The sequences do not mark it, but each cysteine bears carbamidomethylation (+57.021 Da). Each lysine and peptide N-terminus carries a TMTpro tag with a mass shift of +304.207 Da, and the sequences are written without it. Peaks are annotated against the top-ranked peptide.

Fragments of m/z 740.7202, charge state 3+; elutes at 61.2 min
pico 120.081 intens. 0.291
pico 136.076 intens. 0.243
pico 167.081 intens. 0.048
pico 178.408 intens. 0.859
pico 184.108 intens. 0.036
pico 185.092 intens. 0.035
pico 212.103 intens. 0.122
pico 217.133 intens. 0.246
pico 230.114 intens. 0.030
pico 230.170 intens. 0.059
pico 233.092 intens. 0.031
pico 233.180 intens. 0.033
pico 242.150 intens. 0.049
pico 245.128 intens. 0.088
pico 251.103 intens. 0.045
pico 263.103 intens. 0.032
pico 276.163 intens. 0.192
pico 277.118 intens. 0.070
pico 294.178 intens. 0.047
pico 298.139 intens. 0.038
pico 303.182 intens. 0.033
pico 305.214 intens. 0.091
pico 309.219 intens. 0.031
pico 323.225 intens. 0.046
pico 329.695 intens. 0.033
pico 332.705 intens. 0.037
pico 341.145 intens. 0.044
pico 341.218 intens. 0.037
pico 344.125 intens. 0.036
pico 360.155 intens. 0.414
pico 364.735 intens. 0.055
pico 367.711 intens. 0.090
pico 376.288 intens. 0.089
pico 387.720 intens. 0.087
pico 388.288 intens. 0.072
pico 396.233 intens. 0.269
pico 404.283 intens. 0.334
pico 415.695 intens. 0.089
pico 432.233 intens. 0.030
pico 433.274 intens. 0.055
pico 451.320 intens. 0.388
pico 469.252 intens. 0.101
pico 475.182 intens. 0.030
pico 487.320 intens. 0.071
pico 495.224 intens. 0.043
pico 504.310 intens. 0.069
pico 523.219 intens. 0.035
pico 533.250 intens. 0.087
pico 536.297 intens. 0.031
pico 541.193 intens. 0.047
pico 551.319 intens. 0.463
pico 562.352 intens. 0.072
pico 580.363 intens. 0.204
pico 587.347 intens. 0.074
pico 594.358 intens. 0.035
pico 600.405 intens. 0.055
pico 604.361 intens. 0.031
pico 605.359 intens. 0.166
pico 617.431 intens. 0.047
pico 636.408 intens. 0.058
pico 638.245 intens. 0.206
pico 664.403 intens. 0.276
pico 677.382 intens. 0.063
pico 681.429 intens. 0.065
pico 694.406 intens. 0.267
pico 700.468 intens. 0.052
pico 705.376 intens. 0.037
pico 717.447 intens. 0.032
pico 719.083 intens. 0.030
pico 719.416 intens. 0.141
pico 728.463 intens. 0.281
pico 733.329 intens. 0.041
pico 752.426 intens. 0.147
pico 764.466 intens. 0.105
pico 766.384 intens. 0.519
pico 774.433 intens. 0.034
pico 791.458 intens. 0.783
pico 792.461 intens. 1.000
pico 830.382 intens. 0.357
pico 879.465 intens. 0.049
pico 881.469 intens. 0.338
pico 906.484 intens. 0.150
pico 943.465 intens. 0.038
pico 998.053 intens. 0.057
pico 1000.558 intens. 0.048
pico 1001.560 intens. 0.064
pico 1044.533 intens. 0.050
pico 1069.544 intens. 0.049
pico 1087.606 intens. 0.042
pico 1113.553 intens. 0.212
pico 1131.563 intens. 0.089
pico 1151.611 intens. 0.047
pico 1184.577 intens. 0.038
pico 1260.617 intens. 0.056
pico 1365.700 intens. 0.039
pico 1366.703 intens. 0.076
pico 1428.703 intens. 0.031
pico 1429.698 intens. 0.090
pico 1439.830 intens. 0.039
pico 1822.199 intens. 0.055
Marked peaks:
y1 +K	451.320
y2 +E	580.363
y3 +N	694.406
y4 +P	791.458
y4^2	396.233
y5 +D	906.484
y6 +Y	1069.544
y7 +D	1184.577
y9 +PF	1428.703
b1 +V	404.283
b2 +M[Oxidation]	551.319
b3 +L	664.403
b4 +Q	792.461
b7 +PFD	1151.611
b9 +YD	1429.698
y2-H2O	562.352
y3-NH3	677.382
y4-NH3	774.433
y4-NH3^2	387.720
b2-CH4SO	487.320
b3-CH4SO	600.405
b4-CH4SO	728.463
b7-CH4SO	1087.606
b9-CH4SO	1365.700
a1	376.288
a3	636.408
a4	764.466
int(PN-CO)	184.108
int(PN)	212.103
int(PF-CO)	217.133
int(LQ)	242.150
int(PF)	245.128
int(FD)	263.103
int(PNE)	341.145
int(PFD)	360.155
int(PFDY)	523.219
int(FDYD)	541.193
int(PFDYD)	638.245
immonium F	120.081
immonium Y	136.076
cleaved tag	305.214
Best hit: VM[Oxidation]LQPFDYDPNEK (0.99)
Mods: oxidation on M2 | Monoisotopic mass: 2219.1430 Da | Share of listed intensity explained: 57% | Bonds covered: 11 of 12 | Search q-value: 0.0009 | Observed mass: 2219.139 Da | Cleavage: one end was not made by the enzyme | Residues whose order the peaks leave open: P5-F6

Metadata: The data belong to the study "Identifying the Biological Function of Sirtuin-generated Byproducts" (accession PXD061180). Material from Homo sapiens was analysed. Conditions of this sample: strain: HCT116; material: cell lysate; extract: soluble fraction after 48-58 °C heat gradient; multiplexed treatments: water control, O-acetyl-ADP-ribose, ADP-ribose, nicotinamide, NAD, AMP (1 mM each). Proteolysis was carried out with trypsin. Data were collected with HCD fragmentation on Orbitrap Fusion Lumos.